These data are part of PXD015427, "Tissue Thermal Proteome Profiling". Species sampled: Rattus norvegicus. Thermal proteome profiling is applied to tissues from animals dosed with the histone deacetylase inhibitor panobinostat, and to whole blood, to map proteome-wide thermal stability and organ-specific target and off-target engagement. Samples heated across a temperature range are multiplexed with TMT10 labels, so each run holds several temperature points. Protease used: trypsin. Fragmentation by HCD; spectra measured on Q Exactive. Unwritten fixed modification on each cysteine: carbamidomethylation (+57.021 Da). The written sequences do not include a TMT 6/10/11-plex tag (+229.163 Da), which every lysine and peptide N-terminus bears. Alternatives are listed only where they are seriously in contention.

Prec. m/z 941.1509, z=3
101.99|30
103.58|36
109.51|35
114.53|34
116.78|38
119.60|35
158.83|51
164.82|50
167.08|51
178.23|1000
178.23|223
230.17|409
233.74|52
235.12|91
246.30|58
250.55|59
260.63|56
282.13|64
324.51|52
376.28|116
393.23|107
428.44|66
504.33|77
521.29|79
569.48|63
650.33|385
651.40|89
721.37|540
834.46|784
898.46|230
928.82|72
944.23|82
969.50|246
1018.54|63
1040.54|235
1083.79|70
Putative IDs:
#1 YQEALPSVANSTGPHAASCFGAK (secure)
Modified residues: only the fixed ones; Calculated monoisotopic mass: 2820.4271 Da; Backbone bonds with an ion: 12 of 22; Precursor neutral mass: 2820.431 Da; Order taken from the database: P6-S7, V8-H15, S18-C19, G21-A22
Fragment assignments: 230.17 -> cleaved tag | 235.12 -> internal PH | 376.28 -> y1 | 393.23 -> b1 | 504.33 -> y3 | 521.29 -> b2 | 650.33 -> b3 | 651.40 -> y4 | 721.37 -> b4 | 834.46 -> b5 | 898.46 -> y6 | 969.50 -> y7 | 1018.54 -> b7 | 1040.54 -> y8